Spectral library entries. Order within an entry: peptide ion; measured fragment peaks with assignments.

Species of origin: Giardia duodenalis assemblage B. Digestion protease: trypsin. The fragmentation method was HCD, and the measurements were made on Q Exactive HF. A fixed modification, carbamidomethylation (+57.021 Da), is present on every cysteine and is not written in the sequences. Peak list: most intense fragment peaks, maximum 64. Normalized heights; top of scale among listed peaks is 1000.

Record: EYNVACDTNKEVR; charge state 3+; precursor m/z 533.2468
110.072;1000, 127.086;122, 129.066;127
129.103;342, 130.086;144, 136.076;600 "imm Y"
144.066;136, 147.113;216, 175.119;640 "y1+"
183.076;146, 186.087;146, 186.124;322
189.087;221, 195.088;507, 199.072;379
200.103;195, 214.119;125, 216.326;439
216.351;173, 217.082;135, 232.074;135
234.145;117, 247.108;675, 253.093;178
265.118;491 "a2+", 274.187;491 "y2+", 275.102;239 "b2-H2O+"
278.113;127, 291.120;281, 293.115;110 "b2+"
302.320;185, 309.132;198, 327.129;229
345.142;147, 389.145;458 "b3-H2O+", 403.231;103 "y3+"
408.208;275, 437.250;212, 443.192;106
501.770;140, 507.277;222, 508.280;224
511.240;236 "y8++", 524.253;188, 546.759;256 "y9++"
606.342;243, 607.351;393, 645.365;119 "y5+"
706.343;113, 719.432;162, 720.431;296
730.395;164, 746.418;158 "y6+", 752.360;141
757.408;567, 848.492;120, 861.436;264 "y7+"
866.422;198, 871.439;212, 880.403;180
896.409;133, 928.461;269, 1021.467;190 "y8+"
1092.498;264 "y9+"
Match confidence: almost certain